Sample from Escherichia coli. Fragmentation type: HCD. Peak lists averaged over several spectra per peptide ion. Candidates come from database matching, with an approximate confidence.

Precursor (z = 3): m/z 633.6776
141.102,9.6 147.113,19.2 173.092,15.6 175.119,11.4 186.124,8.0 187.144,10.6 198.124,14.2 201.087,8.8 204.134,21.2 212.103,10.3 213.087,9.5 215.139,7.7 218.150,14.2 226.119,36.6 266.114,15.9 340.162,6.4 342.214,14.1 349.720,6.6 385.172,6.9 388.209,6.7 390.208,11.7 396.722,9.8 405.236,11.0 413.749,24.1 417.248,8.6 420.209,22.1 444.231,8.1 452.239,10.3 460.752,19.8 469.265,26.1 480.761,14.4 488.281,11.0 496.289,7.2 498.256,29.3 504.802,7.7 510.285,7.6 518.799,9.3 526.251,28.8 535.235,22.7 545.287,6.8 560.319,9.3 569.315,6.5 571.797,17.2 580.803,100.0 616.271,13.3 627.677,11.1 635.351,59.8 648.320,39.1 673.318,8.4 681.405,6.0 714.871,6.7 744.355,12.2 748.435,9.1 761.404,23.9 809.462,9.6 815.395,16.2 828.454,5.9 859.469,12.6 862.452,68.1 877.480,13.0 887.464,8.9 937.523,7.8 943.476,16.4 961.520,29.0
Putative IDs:
1. GKVK[+58.0055]PNQQVTIIDSEGK [very strong]
Chemical formula: C81H139N23O29
Calculated mass: 1898.0109 Da
Protein: Large ribosomal subunit assembly factor BipA (bipA, P0DTT0)
Location: 229-245
Organism: Escherichia coli
Order taken from the database: G1-K2, V3-K4, P5-Q7, S14-E15
Assigned peaks:
147.113 y1
186.124 b2
204.134 y2
340.162 int(PNQ)
396.722 b7-H2O++
420.209 y4
460.752 b8-H2O++
510.285 b9-H2O++
535.235 y5
545.287 y10++
627.677 parent-H2O+++
648.320 y6
714.871 y13++
761.404 y7
862.452 y8
961.520 y9